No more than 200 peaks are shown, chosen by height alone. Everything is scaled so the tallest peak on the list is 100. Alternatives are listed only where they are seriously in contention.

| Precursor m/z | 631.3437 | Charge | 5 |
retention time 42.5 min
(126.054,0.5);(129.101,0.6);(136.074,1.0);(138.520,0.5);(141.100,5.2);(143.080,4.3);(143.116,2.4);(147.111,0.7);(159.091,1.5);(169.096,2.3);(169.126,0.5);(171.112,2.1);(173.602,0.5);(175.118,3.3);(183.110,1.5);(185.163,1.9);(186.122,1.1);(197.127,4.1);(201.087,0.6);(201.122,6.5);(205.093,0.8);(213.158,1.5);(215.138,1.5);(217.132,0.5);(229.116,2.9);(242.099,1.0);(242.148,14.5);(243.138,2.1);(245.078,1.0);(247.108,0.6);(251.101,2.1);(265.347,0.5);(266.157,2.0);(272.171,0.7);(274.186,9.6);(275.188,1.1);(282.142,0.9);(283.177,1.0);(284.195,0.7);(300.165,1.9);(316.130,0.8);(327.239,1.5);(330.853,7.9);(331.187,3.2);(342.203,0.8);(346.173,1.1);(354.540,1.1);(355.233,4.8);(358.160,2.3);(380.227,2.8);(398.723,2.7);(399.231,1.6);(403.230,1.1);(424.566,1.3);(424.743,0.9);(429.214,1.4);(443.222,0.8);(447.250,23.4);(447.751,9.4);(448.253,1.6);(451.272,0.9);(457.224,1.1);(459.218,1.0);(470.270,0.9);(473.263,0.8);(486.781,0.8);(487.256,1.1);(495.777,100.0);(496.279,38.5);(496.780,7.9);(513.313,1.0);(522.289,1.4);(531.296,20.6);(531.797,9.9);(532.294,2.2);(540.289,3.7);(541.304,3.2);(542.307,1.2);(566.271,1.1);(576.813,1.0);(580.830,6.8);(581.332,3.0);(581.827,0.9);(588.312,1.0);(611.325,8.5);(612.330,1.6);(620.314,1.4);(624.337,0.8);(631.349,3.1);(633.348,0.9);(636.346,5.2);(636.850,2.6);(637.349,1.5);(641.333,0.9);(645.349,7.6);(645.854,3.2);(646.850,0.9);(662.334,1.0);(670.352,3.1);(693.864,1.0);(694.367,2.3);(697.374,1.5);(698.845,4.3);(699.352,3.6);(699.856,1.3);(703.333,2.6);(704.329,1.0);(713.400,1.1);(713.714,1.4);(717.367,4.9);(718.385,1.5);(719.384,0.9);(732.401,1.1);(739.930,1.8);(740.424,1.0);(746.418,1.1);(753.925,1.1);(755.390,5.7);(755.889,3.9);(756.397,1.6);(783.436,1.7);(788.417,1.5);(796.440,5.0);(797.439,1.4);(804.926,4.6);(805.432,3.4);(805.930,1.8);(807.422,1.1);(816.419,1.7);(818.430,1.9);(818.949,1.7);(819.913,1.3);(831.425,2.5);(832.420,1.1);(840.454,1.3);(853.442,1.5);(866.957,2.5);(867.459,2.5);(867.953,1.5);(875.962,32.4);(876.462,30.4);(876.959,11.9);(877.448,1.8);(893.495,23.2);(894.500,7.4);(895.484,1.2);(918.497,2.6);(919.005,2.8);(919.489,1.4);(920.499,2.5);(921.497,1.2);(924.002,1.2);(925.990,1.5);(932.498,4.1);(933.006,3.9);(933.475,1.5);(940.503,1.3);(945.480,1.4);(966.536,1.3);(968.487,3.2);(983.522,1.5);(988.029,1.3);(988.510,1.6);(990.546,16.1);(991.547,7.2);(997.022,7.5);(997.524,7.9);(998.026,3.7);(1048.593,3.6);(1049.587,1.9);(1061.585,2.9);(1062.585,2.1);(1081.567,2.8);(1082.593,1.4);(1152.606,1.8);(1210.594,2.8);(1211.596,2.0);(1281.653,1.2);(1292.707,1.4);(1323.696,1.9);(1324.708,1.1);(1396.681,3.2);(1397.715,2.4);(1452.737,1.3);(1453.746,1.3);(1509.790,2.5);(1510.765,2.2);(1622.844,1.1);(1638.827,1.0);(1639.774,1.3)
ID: AAVLWELHKPFTIEDIEVAPPK(cam)AHEVR [0.90]
Modified residues: carbamidomethylation on K22 | Calculated monoisotopic mass: 3151.6819 Da | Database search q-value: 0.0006
Annotated peaks: 175.118 y1 +R; 274.186 y2 +V; 403.230 y3 +E; 540.289 y4 +H; 611.325 y5 +A; 796.440 y6 +K(cam); 398.723 y6(2+); 266.157 y6(3+); 893.495 y7 +P; 447.250 y7(2+); 990.546 y8 +P; 495.777 y8(2+); 330.853 y8(3+); 1061.585 y9 +A; 531.296 y9(2+); 580.830 y10(2+) +V; 645.349 y11(2+) +E; 933.475 y23(3+); 143.080 b2 +AA; 242.148 b3 +V; 355.233 b4 +L; 541.304 b5 +W; 670.352 b6 +E; 783.436 b7 +L; 920.499 b8 +H; 1048.593 b9 +K; 1292.707 b11 +PF; 697.374 b12(2+) +T; 753.925 b13(2+) +I; 875.962 b15(2+) +ED; 932.498 b16(2+) +I; 997.022 b17(2+) +E; 487.256 y8-NH3(2+); 522.289 y9-H2O(2+); 636.346 y11-H2O(2+); 866.957 b15-H2O(2+); 924.002 b16-NH3(2+); 988.029 b17-H2O(2+); 988.510 b17-NH3(2+); 327.239 a4; 141.100 int. AP-CO; 143.116 int. AV-CO; 169.096 int. AP; 171.112 int. AV; 185.163 int. VL-CO; 197.127 int. TI-H2O; 201.122 int. DI-CO; 213.158 int. VL; 215.138 int. TI; 229.116 int. DI; 245.078 int. ED; 283.177 int. PK(cam); 284.195 int. AVL; 316.130 int. WE; 342.203 int. IEV; 346.173 int. PFT; 358.160 int. IED; 380.227 int. PPK(cam); 429.214 int. LWE; 566.271 int. WELH; 620.314 int. PK(cam)AHE; 717.367 int. PPK(cam)AHE; 719.384 int. PK(cam)AHEV; 159.091 immonium W; 275.188 y2 iso1; 331.187 y8(3+) iso1; 447.751 y7(2+) iso1; 448.253 y7(2+) iso2; 496.279 y8(2+) iso1; 496.780 y8(2+) iso2; 531.797 y9(2+) iso1; 532.294 y9(2+) iso2; 542.307 b5 iso1; 581.332 y10(2+) iso1; 612.330 y5 iso1; 636.850 y11-H2O(2+) iso1; 637.349 y11-H2O(2+) iso2; 645.854 y11(2+) iso1; 797.439 y6 iso1; 867.459 b15-H2O(2+) iso1; 867.953 b15-H2O(2+) iso2; 876.462 b15(2+) iso1; 876.959 b15(2+) iso2; 894.500 y7 iso1; 921.497 b8 iso1; 933.006 b16(2+) iso1; 991.547 y8 iso1; 997.524 b17(2+) iso1; 998.026 b17(2+) iso2; 1049.587 b9 iso1; 1062.585 y9 iso1

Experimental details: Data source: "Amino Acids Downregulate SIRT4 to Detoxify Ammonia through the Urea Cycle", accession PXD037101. Source species: Mus musculus. Recorded for this sample: material: liver; extract: carbamyl-lysine peptide immunoenrichment. Digestion: trypsin. MS instrument: Orbitrap Fusion Lumos | fragmentation: HCD.